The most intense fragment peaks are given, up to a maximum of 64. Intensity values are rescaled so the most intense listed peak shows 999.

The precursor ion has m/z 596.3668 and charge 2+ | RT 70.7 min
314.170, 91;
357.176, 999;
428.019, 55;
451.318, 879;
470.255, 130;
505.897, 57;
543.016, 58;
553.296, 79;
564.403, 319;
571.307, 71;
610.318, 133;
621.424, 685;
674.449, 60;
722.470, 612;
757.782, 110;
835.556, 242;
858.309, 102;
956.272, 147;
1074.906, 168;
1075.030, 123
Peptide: INELTGIK(+304.21)
Confidence: near certain, 99%
Mods: a TMTpro tag on K8
Intensity explained: 81%
Measured neutral mass: 1190.719 Da
Order not fixed by the main ion series: I1-E3
Peak assignments: {"357.176": "b3", "451.318": "y1", "470.255": "b4", "553.296": "b5-18", "564.403": "y2", "571.307": "b5", "610.318": "b6-18", "621.424": "y3", "722.470": "y4", "835.556": "y5"}

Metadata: This one is from Homo sapiens. Urea lysis, reduction/alkylation, Lys-C digestion, TMTpro 16-plex labelling, pooling, high-pH reversed-phase fractionation into 24 concatenated fractions; nanoLC C18 120-min gradient, Q Exactive HF-X, top-20 DDA.